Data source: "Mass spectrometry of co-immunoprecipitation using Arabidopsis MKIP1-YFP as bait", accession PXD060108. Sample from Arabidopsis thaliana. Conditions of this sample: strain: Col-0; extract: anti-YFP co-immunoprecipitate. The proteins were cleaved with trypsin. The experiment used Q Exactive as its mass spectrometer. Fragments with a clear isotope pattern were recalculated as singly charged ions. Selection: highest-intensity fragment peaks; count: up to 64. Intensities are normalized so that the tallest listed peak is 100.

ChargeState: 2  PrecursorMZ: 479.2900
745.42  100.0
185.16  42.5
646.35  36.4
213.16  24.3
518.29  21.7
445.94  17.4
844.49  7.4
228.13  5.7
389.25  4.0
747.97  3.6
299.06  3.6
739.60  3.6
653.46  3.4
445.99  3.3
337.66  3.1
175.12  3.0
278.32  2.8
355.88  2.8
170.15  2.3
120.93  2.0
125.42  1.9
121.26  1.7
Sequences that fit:
1. LVVQEITR | 0.99
PTMs: none
Calculated mass: 956.5655 Da
Intensity explained: 83%
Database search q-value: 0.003
Precursor neutral mass: 956.565 Da
Order not shown by the fragments: I6-T7
Peaks accounted for: {"175.12": "y1", "185.16": "a2", "213.16": "b2", "228.13": "int(VQ)", "389.25": "y3", "518.29": "y4", "646.35": "y5", "745.42": "y6", "844.49": "y7"}